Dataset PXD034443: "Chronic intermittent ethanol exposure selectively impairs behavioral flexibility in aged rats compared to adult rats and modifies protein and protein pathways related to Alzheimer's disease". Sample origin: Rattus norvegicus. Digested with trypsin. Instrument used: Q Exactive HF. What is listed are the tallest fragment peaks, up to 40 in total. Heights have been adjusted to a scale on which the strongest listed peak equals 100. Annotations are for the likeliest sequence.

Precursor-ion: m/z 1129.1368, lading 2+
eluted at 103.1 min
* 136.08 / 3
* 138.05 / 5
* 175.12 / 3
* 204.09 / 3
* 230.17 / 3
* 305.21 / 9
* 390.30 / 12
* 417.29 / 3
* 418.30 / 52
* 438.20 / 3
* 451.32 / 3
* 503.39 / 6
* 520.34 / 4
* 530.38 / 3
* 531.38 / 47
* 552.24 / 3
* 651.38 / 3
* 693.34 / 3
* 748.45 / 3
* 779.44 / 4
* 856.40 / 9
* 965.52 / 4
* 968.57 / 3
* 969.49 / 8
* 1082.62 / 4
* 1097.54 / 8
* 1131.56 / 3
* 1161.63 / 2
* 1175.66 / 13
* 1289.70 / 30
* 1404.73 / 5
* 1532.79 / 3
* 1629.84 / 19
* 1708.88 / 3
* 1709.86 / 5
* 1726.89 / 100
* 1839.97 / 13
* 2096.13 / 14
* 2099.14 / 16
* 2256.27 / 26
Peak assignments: 136.08 immonium Y | 175.12 y1 | 305.21 cleaved tag | 390.30 a1 | 418.30 b1 | 438.20 internal PPQD | 503.39 a2 | 531.38 b2 | 552.24 internal PPQDN | 651.38 y5 | 779.44 y6 | 965.52 y7 | 968.57 b6 | 1082.62 b7 | 1175.66 y9 | 1289.70 y10 | 1404.73 y11 | 1532.79 y12 | 1629.84 y13 | 1708.88 y14-H2O | 1709.86 y14-NH3 | 1726.89 y14 | 1839.97 y15
Proposed peptide: [TMTpro]-LLPPQDNPLWQYLLSR
Estimated confidence: 99%
Other candidates: nothing close
Monoisotopic mass: 2256.2591 Da; Precursor error: -0.0 ppm; Bond coverage: 11 of 15; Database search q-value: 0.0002; Order not shown by the fragments: P8-L9, Y12-S15